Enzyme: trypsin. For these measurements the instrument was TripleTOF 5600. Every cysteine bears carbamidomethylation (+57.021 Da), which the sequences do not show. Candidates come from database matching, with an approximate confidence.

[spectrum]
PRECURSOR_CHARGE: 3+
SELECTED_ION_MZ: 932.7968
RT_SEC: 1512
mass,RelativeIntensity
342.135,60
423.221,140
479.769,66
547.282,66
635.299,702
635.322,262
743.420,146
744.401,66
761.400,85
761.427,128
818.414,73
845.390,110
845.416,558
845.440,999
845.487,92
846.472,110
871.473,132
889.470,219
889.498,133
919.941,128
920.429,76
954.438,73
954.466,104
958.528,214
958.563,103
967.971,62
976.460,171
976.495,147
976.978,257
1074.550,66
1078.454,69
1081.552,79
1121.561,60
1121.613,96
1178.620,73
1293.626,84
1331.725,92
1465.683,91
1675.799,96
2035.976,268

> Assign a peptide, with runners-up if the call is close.
AFLQSTIGAGQSGLGDN[Deamidated]GYIPIPDEFK
Posterior probability: 98%

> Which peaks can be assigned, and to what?
m/z 423.221: y3
m/z 479.769: y8++
m/z 547.282: b5
m/z 635.299: y5
m/z 743.420: b7-H2O
m/z 744.401: b7-NH3
m/z 761.427: b7
m/z 818.414: y15++
m/z 845.440: y7
m/z 871.473: b9-H2O
m/z 889.470: b9
m/z 954.466: y18++
m/z 958.528: y8
m/z 1074.550: b11
m/z 1178.620: y10
m/z 1293.626: y11
m/z 1465.683: y13
m/z 1675.799: b18
m/z 2035.976: y20

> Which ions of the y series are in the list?
y3, y5, y7, y8, y10, y11, y13, y15, y18 and y20.

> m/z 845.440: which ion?
That peak, m/z 845.440, is y7: the last 7 residues (PIPDEFK), charge 1+.

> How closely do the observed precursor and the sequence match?
Calc. m/z 932.7957, error +1.1 ppm.

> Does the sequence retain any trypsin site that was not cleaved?
Zero.